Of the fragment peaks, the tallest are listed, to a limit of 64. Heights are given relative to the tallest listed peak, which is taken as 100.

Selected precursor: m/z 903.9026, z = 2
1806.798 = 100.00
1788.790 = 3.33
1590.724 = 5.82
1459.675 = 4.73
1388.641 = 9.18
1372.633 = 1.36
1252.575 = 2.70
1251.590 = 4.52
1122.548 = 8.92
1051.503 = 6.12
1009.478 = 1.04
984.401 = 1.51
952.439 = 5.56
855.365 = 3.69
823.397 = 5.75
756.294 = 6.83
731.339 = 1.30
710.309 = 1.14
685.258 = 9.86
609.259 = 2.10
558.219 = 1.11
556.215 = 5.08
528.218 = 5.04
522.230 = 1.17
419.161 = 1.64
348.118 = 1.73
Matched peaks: precursor (1806.798); b6 (685.258); y12 (1388.641); y10 (1122.548); b7 (756.294); y9 (1051.503); y14 (1590.724); y7 (823.397); y8 (952.439); b5 (556.215); a5 (528.218); y13 (1459.675); y11 (1251.590); b8 (855.365); y5 (609.259); b3 (348.118); b4 (419.161); b9 (984.401); y4 (522.230); y6 (710.309)
Best candidate: SEMAHEAVELTSSEMR, near certain, 99%
Modifications: none
Theoretical neutral mass: 1805.7924 Da
Bond coverage: 11 of 15
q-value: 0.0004

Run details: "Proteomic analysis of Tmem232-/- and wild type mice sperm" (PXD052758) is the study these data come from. Material from Mus musculus was analysed. Recorded for this sample: material: sperm from caudal epididymis; time: 8 weeks old; multiplexed genotypes: Tmem232 knockout and wild type. The protein sample was treated with trypsin for digestion. Instrument for these spectra: timsTOF Pro. Fragment peaks have been charge-reduced to 1+ wherever their charge could be determined.